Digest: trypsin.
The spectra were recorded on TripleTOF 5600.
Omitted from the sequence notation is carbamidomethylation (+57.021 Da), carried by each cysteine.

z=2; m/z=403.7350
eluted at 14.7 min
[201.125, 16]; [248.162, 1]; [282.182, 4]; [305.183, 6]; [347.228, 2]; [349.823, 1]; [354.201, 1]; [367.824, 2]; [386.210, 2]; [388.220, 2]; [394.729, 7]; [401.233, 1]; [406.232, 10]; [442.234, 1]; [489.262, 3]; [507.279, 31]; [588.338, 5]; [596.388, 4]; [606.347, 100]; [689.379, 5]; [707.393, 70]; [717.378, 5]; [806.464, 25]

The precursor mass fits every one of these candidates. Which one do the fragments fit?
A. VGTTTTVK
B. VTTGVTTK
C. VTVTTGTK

C, sequence VTVTTGTK. Matched b and y ion counts: 3 for A, 5 for B and 8 for C.

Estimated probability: 99%
Fragment ions: [(248.162, "y2 +TK"), (305.183, "y3 +G"), (406.232, "y4 +T"), (507.279, "y5 +T"), (606.347, "y6 +V"), (707.393, "y7 +T"), (354.201, "y7²⁺"), (201.125, "b2 +VT"), (388.220, "y4-H2O"), (489.262, "y5-H2O"), (588.338, "y6-H2O"), (689.379, "y7-H2O"), (282.182, "b3-H2O"), (394.729, "precursor-H2O²⁺"), (806.464, "precursor")]